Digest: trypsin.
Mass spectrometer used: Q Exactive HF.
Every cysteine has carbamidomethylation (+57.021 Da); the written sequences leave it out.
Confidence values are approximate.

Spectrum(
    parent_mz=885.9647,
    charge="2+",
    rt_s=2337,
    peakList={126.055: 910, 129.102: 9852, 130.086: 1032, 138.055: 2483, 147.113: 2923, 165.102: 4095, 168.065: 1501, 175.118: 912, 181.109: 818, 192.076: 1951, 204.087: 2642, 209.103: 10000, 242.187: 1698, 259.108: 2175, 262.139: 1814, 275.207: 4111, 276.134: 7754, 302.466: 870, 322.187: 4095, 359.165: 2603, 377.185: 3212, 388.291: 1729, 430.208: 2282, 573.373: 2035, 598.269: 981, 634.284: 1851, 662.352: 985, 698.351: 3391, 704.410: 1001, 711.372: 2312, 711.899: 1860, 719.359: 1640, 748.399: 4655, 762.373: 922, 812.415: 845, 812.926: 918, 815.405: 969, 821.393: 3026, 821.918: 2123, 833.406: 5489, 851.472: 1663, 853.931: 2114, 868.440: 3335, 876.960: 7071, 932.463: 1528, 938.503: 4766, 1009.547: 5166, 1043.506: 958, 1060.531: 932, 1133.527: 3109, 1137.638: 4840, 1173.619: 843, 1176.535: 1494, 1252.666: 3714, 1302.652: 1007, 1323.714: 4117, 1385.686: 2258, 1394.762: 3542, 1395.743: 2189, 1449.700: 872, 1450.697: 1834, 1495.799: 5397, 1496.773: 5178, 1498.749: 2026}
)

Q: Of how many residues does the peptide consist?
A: 16 amino acid residues.

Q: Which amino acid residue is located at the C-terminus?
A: K, lysine.

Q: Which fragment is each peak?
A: 129.102 (y1-18) | 130.086 (y1-17) | 147.113 (y1) | 242.187 (internal LK) | 259.108 (b2-17) | 275.207 (y2) | 276.134 (b2) | 359.165 (b3-18) | 377.185 (b3) | 388.291 (y3) | 430.208 (b4-18) | 573.373 (y5) | 634.284 (b6) | 662.352 (y12^2) | 704.410 (y6) | 748.399 (y14^2) | 762.373 (b7) | 812.415 (y15^2) | 812.926 (b15^2) | 815.405 (b8-18) | 833.406 (b8) | 851.472 (y7) | 876.960 (precursor-18^2) | 938.503 (y8) | 1009.547 (y9) | 1137.638 (y10) | 1252.666 (y11) | 1323.714 (y12) | 1394.762 (y13) | 1495.799 (y14)

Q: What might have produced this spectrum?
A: FQTAADKASFMGQLKK (near certain, 99%)

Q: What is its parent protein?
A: 60S ribosomal protein L3 (A0A7M7HF12), residues 366 to 381.

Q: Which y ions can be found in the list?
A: y1, y2, y3, y5, y6, y7, y8, y9, y10, y11, y12, y13, y14 and y15.

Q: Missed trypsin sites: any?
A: Missed cleavages: 2; C-terminal to K7 and K15.

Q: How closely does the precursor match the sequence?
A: Computed m/z 885.9640, giving +0.8 ppm error.